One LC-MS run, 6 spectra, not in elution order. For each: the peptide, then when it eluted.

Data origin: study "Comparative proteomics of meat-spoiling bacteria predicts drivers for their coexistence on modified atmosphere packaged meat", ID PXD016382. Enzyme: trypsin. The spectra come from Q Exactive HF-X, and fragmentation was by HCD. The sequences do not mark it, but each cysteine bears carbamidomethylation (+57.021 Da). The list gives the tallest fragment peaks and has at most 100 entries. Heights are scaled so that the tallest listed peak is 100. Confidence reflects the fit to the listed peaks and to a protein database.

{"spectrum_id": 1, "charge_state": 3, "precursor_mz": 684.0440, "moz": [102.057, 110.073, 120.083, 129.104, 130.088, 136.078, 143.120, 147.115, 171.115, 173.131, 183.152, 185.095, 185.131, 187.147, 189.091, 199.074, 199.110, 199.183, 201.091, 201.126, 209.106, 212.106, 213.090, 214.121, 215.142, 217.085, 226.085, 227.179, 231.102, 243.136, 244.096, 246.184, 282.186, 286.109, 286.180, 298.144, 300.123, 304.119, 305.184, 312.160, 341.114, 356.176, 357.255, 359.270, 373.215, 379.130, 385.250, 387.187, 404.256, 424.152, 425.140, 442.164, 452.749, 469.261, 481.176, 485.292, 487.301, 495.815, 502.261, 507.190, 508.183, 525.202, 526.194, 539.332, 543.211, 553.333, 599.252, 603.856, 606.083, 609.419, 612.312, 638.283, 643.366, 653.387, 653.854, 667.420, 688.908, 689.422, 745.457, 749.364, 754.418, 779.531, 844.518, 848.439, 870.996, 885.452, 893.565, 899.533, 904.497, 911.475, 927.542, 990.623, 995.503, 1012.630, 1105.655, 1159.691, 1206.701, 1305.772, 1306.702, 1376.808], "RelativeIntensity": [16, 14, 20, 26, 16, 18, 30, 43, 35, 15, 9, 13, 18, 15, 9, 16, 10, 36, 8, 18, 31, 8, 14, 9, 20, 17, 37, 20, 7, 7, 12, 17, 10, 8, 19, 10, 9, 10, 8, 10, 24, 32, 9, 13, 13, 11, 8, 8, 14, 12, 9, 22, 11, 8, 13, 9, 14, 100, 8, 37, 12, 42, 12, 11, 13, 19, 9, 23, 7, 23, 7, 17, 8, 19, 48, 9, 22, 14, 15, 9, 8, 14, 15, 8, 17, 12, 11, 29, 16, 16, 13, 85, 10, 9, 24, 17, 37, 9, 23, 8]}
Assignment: ENDTTLAVTDPNGIHLLVK 99%
Fragment matches: {"a1": 102.057, "Imm-H": 110.073, "y1-H2O": 129.104, "y1-NH3": 130.088, "y1": 147.115, "b2-H2O": 226.085, "b2": 244.096, "y2": 246.184, "internal-TLA": 286.180, "b3-H2O": 341.114, "y3": 359.270, "internal-TLAV": 385.250, "b4-H2O": 442.164, "y9-NH3++": 487.301, "y9++": 495.815, "b5-H2O": 543.211, "y10++": 553.333, "y11++": 603.856, "y5": 609.419, "y12++": 653.387, "y13++": 688.908, "y14++": 745.457, "y7": 779.531, "y8": 893.565, "y9": 990.623, "y10": 1105.655, "y11": 1206.701, "y12": 1305.772, "y13": 1376.808}
Retention time: 52.0 min

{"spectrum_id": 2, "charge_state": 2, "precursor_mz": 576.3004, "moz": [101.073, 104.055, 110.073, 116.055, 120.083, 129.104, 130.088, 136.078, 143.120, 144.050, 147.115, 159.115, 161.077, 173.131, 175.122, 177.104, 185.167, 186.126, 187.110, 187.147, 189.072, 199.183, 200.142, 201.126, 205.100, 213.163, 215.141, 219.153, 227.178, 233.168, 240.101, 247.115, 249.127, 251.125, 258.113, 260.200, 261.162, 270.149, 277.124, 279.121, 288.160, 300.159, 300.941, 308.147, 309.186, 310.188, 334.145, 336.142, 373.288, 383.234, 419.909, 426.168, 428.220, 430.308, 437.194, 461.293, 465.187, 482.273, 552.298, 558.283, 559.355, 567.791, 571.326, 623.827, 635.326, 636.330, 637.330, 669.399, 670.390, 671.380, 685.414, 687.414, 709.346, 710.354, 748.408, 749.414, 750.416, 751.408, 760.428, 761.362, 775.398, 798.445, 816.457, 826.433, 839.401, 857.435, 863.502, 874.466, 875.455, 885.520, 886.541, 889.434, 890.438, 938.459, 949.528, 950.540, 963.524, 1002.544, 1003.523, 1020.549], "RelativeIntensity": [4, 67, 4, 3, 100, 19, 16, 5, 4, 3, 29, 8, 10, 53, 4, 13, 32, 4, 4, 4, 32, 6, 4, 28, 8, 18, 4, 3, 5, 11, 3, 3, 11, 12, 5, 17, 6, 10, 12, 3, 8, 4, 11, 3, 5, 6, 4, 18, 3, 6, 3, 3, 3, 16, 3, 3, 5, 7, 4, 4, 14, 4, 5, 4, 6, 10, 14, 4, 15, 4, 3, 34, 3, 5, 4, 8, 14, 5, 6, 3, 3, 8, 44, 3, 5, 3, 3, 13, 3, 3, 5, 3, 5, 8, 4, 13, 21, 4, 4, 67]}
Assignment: MGFEQEGLLK 99%
Fragment matches: {"Imm-Q": 101.073, "Imm-M": 104.055, "Imm-F": 120.083, "y1-H2O": 129.104, "y1-NH3": 130.088, "y1": 147.115, "a2": 161.077, "internal-GF-CO": 177.104, "b2": 189.072, "internal-LL-CO": 199.183, "internal-GF": 205.100, "internal-LL": 227.178, "internal-EQ-H2O": 240.101, "internal-FE-CO": 249.127, "internal-EQ": 258.113, "y2": 260.200, "internal-FE": 277.124, "internal-EGL": 300.159, "a3": 308.147, "internal-GFE": 334.145, "b3": 336.142, "y3": 373.288, "internal-QEGL": 428.220, "y4": 430.308, "a4": 437.194, "b4": 465.187, "y5": 559.355, "prec-NH3++": 567.791, "y6-H2O": 669.399, "y6-NH3": 670.390, "y6": 687.414, "y7-H2O": 798.445, "y7": 816.457, "y8": 963.524, "y9-H2O": 1002.544, "y9-NH3": 1003.523, "y9": 1020.549}
Retention time: 47.2 min

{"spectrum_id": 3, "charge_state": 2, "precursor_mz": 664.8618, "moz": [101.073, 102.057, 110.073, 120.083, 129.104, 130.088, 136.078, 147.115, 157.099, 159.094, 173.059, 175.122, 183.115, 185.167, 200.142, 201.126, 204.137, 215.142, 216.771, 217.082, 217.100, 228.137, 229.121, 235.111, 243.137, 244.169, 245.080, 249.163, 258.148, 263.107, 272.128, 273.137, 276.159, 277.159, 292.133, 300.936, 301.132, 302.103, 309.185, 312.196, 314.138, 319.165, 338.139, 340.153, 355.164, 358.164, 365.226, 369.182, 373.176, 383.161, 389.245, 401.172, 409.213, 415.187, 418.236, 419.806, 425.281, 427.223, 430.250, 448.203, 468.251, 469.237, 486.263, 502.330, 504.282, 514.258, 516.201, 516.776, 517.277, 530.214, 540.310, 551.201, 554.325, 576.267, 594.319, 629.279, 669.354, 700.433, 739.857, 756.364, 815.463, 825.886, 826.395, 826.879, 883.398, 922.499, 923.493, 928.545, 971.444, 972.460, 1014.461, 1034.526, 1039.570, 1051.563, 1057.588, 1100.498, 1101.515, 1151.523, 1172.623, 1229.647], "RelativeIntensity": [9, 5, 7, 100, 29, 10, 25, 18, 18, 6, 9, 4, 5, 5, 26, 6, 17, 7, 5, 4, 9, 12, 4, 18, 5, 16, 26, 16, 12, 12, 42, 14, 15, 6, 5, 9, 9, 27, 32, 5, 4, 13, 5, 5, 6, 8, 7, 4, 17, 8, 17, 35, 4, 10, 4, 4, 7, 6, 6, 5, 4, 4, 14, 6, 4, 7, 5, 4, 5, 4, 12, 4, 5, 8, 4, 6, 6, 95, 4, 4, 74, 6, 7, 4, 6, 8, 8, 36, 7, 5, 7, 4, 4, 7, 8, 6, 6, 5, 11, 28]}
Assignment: VGDEIDPTLIEK 99%
Fragment matches: {"Imm-E": 102.057, "a2": 129.104, "y1-NH3": 130.088, "y1": 147.115, "b2": 157.099, "y2-H2O": 258.148, "b3": 272.128, "y2": 276.159, "internal-GDE": 302.103, "internal-PTL": 312.196, "internal-DPT": 314.138, "internal-DEI-H2O": 340.153, "internal-DEI": 358.164, "a4": 373.176, "b4-H2O": 383.161, "y3": 389.245, "b4": 401.172, "internal-GDEI": 415.187, "internal-PTLI": 425.281, "internal-IDPT": 427.223, "a5": 486.263, "y4": 502.330, "b5": 514.258, "internal-PTLIE": 554.325, "y6": 700.433, "y7": 815.463, "y8": 928.545, "y9": 1057.588, "y10": 1172.623, "y11": 1229.647}
Retention time: 46.1 min

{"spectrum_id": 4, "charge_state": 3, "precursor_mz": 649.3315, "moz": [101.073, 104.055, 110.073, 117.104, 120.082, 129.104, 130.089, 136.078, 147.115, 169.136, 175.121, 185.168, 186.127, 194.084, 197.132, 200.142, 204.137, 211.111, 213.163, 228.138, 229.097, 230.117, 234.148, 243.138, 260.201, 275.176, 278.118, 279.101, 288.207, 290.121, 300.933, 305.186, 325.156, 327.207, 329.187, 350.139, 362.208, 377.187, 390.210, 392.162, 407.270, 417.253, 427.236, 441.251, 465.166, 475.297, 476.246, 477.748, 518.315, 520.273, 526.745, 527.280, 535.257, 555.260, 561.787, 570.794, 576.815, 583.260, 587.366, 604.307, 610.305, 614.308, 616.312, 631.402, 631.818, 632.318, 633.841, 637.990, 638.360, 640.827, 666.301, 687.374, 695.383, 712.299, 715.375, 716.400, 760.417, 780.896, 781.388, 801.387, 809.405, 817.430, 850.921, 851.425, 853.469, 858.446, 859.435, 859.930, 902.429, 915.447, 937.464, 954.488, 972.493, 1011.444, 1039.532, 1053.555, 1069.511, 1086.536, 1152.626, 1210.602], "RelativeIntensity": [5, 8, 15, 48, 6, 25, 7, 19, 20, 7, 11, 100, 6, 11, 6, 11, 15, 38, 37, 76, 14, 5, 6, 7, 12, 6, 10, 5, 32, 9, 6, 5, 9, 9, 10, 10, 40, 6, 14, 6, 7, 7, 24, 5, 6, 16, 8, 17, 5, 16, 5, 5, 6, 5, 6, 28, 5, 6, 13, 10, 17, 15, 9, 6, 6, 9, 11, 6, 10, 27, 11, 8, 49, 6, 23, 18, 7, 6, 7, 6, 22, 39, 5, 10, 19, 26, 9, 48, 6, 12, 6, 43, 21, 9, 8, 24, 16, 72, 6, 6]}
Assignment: VQTGMYNVVHGGNLNGTGK 99%
Fragment matches: {"Imm-Q": 101.073, "Imm-M": 104.055, "Imm-H": 110.073, "y1-H2O": 129.104, "y1-NH3": 130.089, "Imm-Y": 136.078, "y1": 147.115, "y2-H2O": 186.127, "a2": 200.142, "y2": 204.137, "b2-NH3": 211.111, "b2": 228.138, "internal-GGN": 229.097, "y5-NH3++": 230.117, "internal-TGM": 290.121, "y3": 305.186, "b3": 329.187, "y4": 362.208, "internal-YNV": 377.187, "y10++": 477.748, "y11++": 527.280, "y12++": 576.815, "y18+++": 616.312, "y13++": 633.841, "y14++": 715.375, "y15++": 780.896, "y16++": 809.405, "y9": 817.430, "y17-H2O++": 850.921, "y17-H2O++ M+1": 851.425, "y17++": 859.930, "y18-NH3++": 915.447, "y10-NH3": 937.464, "y10": 954.488, "y11": 1053.555, "y12": 1152.626}
Retention time: 38.3 min

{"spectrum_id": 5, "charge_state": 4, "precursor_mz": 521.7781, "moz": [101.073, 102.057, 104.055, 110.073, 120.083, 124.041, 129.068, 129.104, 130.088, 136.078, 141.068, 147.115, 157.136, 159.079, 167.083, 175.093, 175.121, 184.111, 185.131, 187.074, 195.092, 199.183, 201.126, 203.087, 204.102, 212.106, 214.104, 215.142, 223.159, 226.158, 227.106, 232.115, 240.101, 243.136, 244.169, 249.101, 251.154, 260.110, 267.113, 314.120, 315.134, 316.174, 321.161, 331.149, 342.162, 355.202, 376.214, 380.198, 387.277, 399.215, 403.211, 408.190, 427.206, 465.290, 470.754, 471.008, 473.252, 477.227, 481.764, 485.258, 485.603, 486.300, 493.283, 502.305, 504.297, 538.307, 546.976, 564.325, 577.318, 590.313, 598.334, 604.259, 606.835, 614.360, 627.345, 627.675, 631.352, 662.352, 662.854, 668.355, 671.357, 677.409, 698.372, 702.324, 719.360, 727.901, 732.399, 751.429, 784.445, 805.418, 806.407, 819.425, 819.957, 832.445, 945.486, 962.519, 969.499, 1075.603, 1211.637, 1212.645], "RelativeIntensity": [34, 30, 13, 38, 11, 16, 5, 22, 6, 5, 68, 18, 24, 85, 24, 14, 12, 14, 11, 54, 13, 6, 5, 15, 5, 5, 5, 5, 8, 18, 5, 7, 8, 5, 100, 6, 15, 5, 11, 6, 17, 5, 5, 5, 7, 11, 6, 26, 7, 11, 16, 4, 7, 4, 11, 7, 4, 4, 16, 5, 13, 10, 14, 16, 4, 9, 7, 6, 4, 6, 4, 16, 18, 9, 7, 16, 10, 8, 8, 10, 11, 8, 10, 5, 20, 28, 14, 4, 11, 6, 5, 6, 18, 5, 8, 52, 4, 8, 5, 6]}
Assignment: GEQMAILEHLPNHQLEPK 99%
Fragment matches: {"Imm-Q": 101.073, "Imm-E": 102.057, "Imm-M": 104.055, "Imm-H": 110.073, "y1-H2O": 129.104, "y1-NH3": 130.088, "y1": 147.115, "internal-AI-CO": 157.136, "a2": 159.079, "internal-MA-CO": 175.093, "internal-PN-CO": 184.111, "internal-AI": 185.131, "b2": 187.074, "internal-MA": 203.087, "internal-PN": 212.106, "internal-LE-CO": 215.142, "internal-HL-CO": 223.159, "y2-H2O": 226.158, "internal-EP": 227.106, "internal-QM-CO": 232.115, "internal-LE": 243.136, "y2": 244.169, "internal-EH-H2O": 249.101, "internal-HL": 251.154, "internal-QM": 260.110, "internal-EH": 267.113, "b3": 315.134, "internal-MAI": 316.174, "internal-QMA": 331.149, "y3-H2O": 355.202, "y6++": 376.214, "internal-LEH": 380.198, "y8-NH3++": 473.252, "internal-PNHQ": 477.227, "y8++": 481.764, "y12+++": 485.603, "y4": 486.300, "internal-ILEH": 493.283, "y9++": 538.307, "y14+++": 546.976, "internal-PNHQL": 590.313, "y10++": 606.835, "y5": 614.360, "y11-H2O++": 662.352, "y11-H2O++ M+1": 662.854, "y11++": 671.357, "internal-PNHQLE": 719.360, "y12++": 727.901, "y13++": 784.445, "y14++": 819.957, "y8-NH3": 945.486, "y8": 962.519, "b17++": 969.499, "y9": 1075.603}
Probably co-isolated: GHFFDPETEDVIR, 3+, precursor 521.25. Ions: y1 175.121, b2 195.092, b3 342.162, y3 387.277, y4 502.305, b5 604.259, y5 631.352, y6 732.399
Retention time: 45.4 min

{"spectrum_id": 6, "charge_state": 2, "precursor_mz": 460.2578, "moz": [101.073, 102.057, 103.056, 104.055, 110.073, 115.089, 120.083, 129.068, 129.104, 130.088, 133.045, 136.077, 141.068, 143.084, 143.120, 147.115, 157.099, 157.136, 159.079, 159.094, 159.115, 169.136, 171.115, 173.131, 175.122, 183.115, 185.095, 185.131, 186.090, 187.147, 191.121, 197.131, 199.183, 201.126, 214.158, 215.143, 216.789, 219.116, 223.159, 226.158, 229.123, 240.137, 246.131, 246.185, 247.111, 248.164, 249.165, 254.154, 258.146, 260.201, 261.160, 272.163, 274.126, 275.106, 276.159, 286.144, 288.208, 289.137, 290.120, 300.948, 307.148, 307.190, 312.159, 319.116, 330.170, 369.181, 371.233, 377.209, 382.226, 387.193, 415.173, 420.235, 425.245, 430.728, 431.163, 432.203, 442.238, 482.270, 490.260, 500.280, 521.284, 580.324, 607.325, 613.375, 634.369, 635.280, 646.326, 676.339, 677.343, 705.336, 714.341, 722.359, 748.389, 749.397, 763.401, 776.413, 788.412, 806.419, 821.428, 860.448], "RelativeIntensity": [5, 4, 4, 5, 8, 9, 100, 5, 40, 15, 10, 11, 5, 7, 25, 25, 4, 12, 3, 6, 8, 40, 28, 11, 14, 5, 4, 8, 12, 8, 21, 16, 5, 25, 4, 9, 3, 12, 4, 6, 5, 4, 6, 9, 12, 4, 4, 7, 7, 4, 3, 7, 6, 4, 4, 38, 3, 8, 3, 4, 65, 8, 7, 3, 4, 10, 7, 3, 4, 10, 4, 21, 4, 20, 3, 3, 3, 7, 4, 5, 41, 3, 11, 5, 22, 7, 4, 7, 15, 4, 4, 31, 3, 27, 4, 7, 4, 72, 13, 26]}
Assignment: LGDITLCK 99%
Fragment matches: {"y1-H2O": 129.104, "y1-NH3": 130.088, "Imm-C(cam)": 133.045, "a2": 143.120, "y1": 147.115, "b2": 171.115, "a3": 258.146, "b3": 286.144, "y2-H2O": 289.137, "y2-NH3": 290.120, "y2": 307.148, "internal-DIT-H2O": 312.159, "internal-DIT": 330.170, "internal-GDIT": 387.193, "y3": 420.235, "b5-H2O": 482.270, "b5": 500.280, "y4": 521.284, "y5": 634.369, "y6": 749.397, "y7-H2O": 788.412, "y7": 806.419}
Retention time: 39.6 min